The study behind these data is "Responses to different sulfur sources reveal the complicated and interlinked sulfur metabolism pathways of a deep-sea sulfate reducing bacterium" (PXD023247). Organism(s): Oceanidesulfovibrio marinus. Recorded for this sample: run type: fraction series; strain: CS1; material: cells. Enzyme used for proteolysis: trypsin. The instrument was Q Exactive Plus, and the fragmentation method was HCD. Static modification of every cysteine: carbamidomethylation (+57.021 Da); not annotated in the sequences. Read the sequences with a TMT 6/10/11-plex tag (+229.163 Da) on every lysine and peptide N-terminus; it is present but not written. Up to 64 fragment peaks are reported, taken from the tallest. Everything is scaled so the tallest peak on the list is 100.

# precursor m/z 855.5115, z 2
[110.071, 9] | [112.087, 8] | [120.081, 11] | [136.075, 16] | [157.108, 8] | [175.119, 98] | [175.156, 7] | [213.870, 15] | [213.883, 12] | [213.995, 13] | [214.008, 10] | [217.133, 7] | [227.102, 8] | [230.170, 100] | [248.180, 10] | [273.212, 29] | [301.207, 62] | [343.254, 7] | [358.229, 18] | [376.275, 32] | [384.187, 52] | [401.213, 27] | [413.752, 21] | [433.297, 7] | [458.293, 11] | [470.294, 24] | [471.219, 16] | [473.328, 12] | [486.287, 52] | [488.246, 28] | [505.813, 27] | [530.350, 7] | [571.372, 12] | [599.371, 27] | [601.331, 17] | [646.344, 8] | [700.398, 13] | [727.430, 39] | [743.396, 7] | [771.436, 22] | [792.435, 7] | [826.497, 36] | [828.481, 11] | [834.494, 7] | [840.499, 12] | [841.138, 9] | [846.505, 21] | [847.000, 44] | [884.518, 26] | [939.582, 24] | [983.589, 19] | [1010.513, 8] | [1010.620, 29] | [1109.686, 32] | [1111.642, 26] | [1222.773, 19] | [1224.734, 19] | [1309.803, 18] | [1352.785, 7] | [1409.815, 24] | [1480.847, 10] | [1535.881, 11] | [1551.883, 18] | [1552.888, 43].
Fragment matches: 175.12 y1; 401.21 y3; 488.25 y4; 601.33 y5; 700.40 y6; 771.44 y7; 884.52 y8; 983.59 y9; 1111.64 y10; 1224.73 y11; 1352.79 y12; 1409.82 y13; 301.21 b1; 358.23 b2; 486.29 b3; 599.37 b4; 727.43 b5; 826.50 b6; 939.58 b7; 1010.62 b8; 1109.69 b9; 1222.77 b10; 1309.80 b11; 157.11 y1-18; 384.19 y3-17; 471.22 y4-17; 273.21 a1; 458.29 a3; 571.37 a4; 846.51 parent-18^2+; 847.00 parent-17^2+; 227.10 internal PE; 112.09 Imm-R-17; 230.17 tag ion
Match: AGQLQVLAVLSPER (very strong, 99%)
Molecular formula: C73[13C]4H133N20[15N]O22
Calculated monoisotopic mass: 1709.0039 Da
Share of listed intensity explained: 71%
Bond coverage: 12 of 13
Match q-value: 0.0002
Protein match: Tripartite tricarboxylate transporter substrate binding protein (DQK91_20505, A0A6P1ZAL9)
Location: 214-227
Protein's organism: Oceanidesulfovibrio marinus
Precursor neutral mass: 1709.008 Da